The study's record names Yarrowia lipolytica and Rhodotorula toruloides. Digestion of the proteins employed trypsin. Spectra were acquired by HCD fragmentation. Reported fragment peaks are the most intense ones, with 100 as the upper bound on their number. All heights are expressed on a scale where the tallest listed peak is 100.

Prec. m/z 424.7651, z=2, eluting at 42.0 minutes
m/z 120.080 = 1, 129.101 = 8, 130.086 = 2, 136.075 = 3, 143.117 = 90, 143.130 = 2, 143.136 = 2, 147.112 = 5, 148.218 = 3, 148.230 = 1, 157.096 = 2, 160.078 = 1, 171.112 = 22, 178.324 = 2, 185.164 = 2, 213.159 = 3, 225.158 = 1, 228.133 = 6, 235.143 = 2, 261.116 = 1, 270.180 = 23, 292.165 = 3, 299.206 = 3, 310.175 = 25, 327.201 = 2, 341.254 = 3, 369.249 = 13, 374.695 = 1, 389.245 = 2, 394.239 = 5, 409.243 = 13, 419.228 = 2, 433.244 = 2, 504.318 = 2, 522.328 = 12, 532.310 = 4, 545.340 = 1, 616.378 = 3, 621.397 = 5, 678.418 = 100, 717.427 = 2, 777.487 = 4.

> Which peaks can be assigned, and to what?
147.112 -> y1 +K, 310.175 -> y2 +Y, 409.243 -> y3 +V, 522.328 -> y4 +I, 621.397 -> y5 +V, 678.418 -> y6 +G, 777.487 -> y7 +V, 389.245 -> y7 2+, 171.112 -> b2 +AV, 228.133 -> b3 +G, 327.201 -> b4 +V, 129.101 -> y1-H2O, 130.086 -> y1-NH3, 292.165 -> y2-H2O, 504.318 -> y4-H2O, 143.117 -> a2, 299.206 -> a4, 157.096 -> VG internal, 185.164 -> VI-CO internal, 213.159 -> VI internal, 270.180 -> GVI internal, 369.249 -> VGVI internal, 136.075 -> immonium Y

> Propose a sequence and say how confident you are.
AVGVIVYK (confidence 99%)

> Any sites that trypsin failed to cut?
Zero missed sites.